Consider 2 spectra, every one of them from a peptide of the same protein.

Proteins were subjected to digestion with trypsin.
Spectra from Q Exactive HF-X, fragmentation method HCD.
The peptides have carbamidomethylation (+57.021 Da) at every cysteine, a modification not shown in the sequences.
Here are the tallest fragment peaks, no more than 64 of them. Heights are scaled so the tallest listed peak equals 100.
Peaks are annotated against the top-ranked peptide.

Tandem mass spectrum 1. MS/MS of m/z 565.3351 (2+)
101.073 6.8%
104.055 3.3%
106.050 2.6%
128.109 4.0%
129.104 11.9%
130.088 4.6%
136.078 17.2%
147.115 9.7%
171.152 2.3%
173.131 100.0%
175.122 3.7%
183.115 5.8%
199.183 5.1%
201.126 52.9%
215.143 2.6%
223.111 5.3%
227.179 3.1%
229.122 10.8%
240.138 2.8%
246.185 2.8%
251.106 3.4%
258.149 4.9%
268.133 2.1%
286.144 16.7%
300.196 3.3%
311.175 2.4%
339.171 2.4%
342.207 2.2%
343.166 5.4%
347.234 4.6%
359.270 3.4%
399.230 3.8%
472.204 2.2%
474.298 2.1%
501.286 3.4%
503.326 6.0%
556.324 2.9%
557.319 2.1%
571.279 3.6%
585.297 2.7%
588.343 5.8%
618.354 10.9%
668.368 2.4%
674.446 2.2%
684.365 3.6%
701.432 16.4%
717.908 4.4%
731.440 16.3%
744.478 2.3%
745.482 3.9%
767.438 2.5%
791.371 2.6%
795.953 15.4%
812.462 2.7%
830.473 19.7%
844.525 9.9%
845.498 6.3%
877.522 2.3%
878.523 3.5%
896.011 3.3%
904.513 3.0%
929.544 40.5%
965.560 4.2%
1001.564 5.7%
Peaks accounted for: 147.115: y1+; 347.234: y3+; 503.326: y5+; 618.354: y6+; 731.440: y7+; 844.525: y8+; 286.144: b3+; 399.230: b4+; 684.365: b7+; 129.104: y1-H2O+; 130.088: y1-NH3+; 268.133: b3-H2O+; 258.149: a3+; 556.324: precursor-H2O++
First choice: GDILIDGVSIK
Confidence in the match: 99%

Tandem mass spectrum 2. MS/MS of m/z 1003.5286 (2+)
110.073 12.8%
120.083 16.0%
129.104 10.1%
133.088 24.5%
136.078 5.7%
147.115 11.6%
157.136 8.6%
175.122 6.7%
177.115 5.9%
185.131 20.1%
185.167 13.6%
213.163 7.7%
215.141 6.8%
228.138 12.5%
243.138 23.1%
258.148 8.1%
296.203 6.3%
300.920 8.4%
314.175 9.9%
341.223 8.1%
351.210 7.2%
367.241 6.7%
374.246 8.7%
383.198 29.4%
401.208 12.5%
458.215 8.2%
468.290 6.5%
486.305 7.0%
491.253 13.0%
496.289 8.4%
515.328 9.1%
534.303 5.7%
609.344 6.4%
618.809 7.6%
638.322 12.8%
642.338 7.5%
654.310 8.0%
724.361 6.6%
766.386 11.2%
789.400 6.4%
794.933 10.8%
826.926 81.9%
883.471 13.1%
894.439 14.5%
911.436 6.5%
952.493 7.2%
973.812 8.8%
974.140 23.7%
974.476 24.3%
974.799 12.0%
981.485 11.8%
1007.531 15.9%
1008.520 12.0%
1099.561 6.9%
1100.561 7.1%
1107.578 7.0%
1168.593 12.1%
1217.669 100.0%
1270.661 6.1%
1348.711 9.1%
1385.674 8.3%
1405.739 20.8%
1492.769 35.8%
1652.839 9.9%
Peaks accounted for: 147.115: y1+; 491.253: y4+; 638.322: y5+; 766.386: y6+; 894.439: y7+; 1007.531: y8+; 1217.669: y10+; 609.344: y10++; 1348.711: y11+; 1405.739: y12+; 1492.769: y13+; 185.131: b2+; 314.175: b3+; 401.208: b4+; 789.400: b8+; 129.104: y1-H2O+; 258.148: y2-H2O+; 383.198: b4-H2O+; 496.289: b5-H2O+; 157.136: a2+; 120.083: immonium F
First choice: LAESISGMPIIQQFSQEK
Confidence in the match: 99%

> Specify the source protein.
ABC transporter ATP-binding protein (exp, A0A1D2LNV4, Brochothrix thermosphacta).

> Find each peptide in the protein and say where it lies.
LAESISGMPIIQQFSQEK (212-229), GDILIDGVSIK (405-415).

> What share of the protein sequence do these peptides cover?
5% of the sequence (29 out of 593 residues).